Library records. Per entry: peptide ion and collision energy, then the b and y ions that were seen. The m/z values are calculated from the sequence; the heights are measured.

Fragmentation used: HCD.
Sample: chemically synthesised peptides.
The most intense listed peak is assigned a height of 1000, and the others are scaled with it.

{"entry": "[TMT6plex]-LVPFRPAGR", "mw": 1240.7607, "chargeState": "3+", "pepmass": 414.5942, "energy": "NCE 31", "ms2": [[175.119, 160, "y1"], [200.619, 210, "y4^2"], [232.140, 30, "y2"], [278.669, 20, "y5^2"], [303.178, 80, "y3"], [343.254, 370, "b1"], [400.230, 1000, "y4"], [400.730, 210, "y7^2"], [421.776, 370, "b5^2"], [442.323, 1000, "b2"], [450.264, 160, "y8^2"], [505.821, 50, "b7^2"], [534.332, 160, "b8^2"], [556.331, 20, "y5"], [686.444, 80, "b4"], [800.453, 60, "y7"]]}

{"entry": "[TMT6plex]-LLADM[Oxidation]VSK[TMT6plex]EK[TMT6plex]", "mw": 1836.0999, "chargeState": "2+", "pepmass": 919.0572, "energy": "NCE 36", "ms2": [[343.254, 790, "b1"], [376.276, 490, "y1"], [456.338, 570, "b2"], [505.318, 180, "y2"], [524.842, 60, "y5^2"], [527.375, 300, "b3"], [598.360, 130, "y6^2"], [642.402, 1000, "b4"], [731.423, 40, "b9^2"], [747.934, 60, "y9^2"], [789.438, 100, "b5"], [862.576, 180, "y3"], [888.506, 60, "b6"], [949.608, 400, "y4"], [1048.677, 220, "y5"], [1195.712, 110, "y6"], [1310.739, 40, "y7"], [1332.796, 30, "b8"], [1381.776, 80, "y8"], [1461.839, 50, "b9"], [1494.860, 60, "y9"]]}

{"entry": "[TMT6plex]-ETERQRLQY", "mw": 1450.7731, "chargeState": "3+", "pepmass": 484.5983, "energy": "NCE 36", "ms2": [[182.081, 926, "y1"], [310.140, 74, "y2"], [359.213, 778, "b1"], [373.206, 407, "b4^2"], [432.246, 481, "y6^2"], [437.235, 259, "b5^2"], [460.260, 778, "b2"], [496.767, 111, "y7^2"], [515.286, 148, "b6^2"], [547.291, 667, "y8^2"], [571.828, 1000, "b7^2"], [579.325, 259, "y4"], [589.303, 815, "b3"], [707.383, 629, "y5"], [745.404, 74, "b4"], [873.463, 111, "b5"]]}

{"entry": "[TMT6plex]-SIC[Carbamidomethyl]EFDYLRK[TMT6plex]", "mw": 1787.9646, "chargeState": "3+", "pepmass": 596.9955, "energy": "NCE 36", "ms2": [[266.692, 30, "y2^2"], [317.202, 110, "b1"], [323.234, 30, "y3^2"], [376.276, 260, "y1"], [404.766, 1000, "y4^2"], [430.286, 140, "b2"], [462.279, 30, "y5^2"], [535.813, 200, "y6^2"], [590.317, 120, "b3"], [600.335, 30, "y7^2"], [645.461, 10, "y3"], [680.350, 90, "y8^2"], [707.355, 60, "b9^2"], [719.360, 280, "b4"], [736.892, 110, "y9^2"], [866.428, 50, "b5"], [923.551, 10, "y5"], [981.455, 630, "b6"], [1070.620, 20, "y6"], [1144.518, 60, "b7"], [1199.662, 30, "y7"], [1257.602, 30, "b8"]]}

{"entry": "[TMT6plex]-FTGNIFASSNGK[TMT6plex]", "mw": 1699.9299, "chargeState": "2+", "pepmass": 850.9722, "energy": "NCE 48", "ms2": [[376.276, 210, "y1"], [377.239, 790, "b1"], [433.297, 300, "y2"], [478.286, 290, "b2"], [535.308, 330, "b3"], [547.340, 130, "y3"], [634.372, 100, "y4"], [649.351, 1000, "b4"], [721.404, 120, "y5"], [762.435, 220, "b5"], [792.441, 80, "y6"], [909.503, 120, "b6"], [939.510, 40, "y7"], [980.540, 40, "b7"], [1067.572, 10, "b8"]]}

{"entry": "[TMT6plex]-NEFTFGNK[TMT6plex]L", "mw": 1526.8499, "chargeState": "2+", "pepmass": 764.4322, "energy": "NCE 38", "ms2": [[344.213, 660, "b1"], [473.256, 1000, "b2"], [489.360, 290, "y2"], [603.403, 190, "y3"], [620.324, 490, "b3"], [660.424, 480, "y4"], [698.885, 220, "b8^2"], [721.372, 430, "b4"], [807.493, 360, "y5"], [868.440, 190, "b5"], [908.540, 290, "y6"], [925.462, 120, "b6"], [1039.505, 130, "b7"], [1055.609, 220, "y7"], [1184.651, 120, "y8"]]}